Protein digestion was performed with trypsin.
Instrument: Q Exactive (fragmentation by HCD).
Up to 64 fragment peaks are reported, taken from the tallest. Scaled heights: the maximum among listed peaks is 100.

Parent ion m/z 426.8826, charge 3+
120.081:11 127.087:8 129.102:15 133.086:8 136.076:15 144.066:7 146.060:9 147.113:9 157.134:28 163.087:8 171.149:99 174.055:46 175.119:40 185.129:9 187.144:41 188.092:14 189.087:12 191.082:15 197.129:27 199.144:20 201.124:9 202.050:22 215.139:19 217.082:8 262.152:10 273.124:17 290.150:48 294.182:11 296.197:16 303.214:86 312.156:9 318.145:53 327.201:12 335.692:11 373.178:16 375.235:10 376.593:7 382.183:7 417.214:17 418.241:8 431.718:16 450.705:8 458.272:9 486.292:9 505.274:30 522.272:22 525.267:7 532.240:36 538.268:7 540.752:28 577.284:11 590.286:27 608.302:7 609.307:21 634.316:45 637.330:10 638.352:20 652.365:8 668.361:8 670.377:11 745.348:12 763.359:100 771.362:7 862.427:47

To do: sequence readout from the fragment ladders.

The 3+ precursor at m/z 426.8826 corresponds to a neutral mass of 1277.626 Da.

The y-ion series, read from the C-terminus, with a start of 19.018 (water plus a proton):
y1 175.119: +156.101 = R
y2 303.214: +128.095 = K
y3 418.241: +115.027 = D
y4 505.274: +87.033 = S
y5 634.316: +129.042 = E
y6 763.359: +129.043 = E
y7 862.427: +99.068 = V
Subtract the last y ion from the whole peptide (MH+): 416.21 = residues left unassigned

With a proton (1.007) as the starting point, the b ladder from the N-terminus reads:
b2 199.144: +198.137 = tentatively V + V
b(n) 417.214: +218.070 = a gap consistent with A + M(+15.99), or M + S

That gives {198.137}{218.070}VEESDKR; these steps do not settle the rest.

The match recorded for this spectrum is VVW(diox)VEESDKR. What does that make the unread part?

VV accounts for the 198.137 gap (calc. 198.137).
W(diox) accounts for the 218.070 gap (calc. 218.069).
The whole peptide comes to 1277.625 Da, against 1277.626 measured.

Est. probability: 0.90
Fragment annotation:
171.149 → a2
175.119 → y1
189.087 → internal ES-CO
199.144 → b2
217.082 → internal ES
290.150 → internal VW(diox)-CO
303.214 → y2
318.145 → internal VW(diox)
373.178 → y6-H2O++
382.183 → y6++
417.214 → b3
418.241 → y3
431.718 → y7++
505.274 → y4
532.240 → y8-NH3++
540.752 → y8++
590.286 → y9++
634.316 → y5
745.348 → y6-H2O
763.359 → y6
862.427 → y7